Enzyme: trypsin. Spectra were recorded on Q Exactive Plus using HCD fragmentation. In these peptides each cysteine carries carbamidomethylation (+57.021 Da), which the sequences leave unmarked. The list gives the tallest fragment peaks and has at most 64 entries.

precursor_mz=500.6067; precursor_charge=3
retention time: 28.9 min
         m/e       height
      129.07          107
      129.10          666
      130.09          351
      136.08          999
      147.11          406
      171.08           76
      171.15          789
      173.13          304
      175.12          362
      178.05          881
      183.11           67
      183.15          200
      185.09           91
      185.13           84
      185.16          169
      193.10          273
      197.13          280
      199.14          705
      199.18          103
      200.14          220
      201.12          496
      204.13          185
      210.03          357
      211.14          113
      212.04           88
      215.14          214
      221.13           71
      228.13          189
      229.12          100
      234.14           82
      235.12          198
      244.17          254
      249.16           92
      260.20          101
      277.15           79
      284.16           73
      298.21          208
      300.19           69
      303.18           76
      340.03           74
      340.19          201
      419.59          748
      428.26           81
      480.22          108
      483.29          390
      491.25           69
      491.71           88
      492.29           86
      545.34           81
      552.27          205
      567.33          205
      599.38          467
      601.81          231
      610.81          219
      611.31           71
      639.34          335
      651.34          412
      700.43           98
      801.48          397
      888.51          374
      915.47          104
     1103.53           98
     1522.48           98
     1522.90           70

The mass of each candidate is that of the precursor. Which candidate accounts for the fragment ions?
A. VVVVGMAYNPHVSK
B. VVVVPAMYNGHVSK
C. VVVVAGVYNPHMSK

Option A: VVVVGMAYNPHVSK. Number of matched b and y ions: 11 for A, 8 for B and 8 for C.

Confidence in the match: 0.99
Fragment ions: y1-H2O+ = 129.10; y1-NH3+ = 130.09; imm(Y) = 136.08; y1+ = 147.11; a2+ = 171.15; b2+ = 199.14; y2+ = 234.14; y5++ = 284.16; b3+ = 298.21; y10++ = 552.27; y5+ = 567.33; y11++ = 601.81; y12++ = 651.34; y8+ = 915.47; y10+ = 1103.53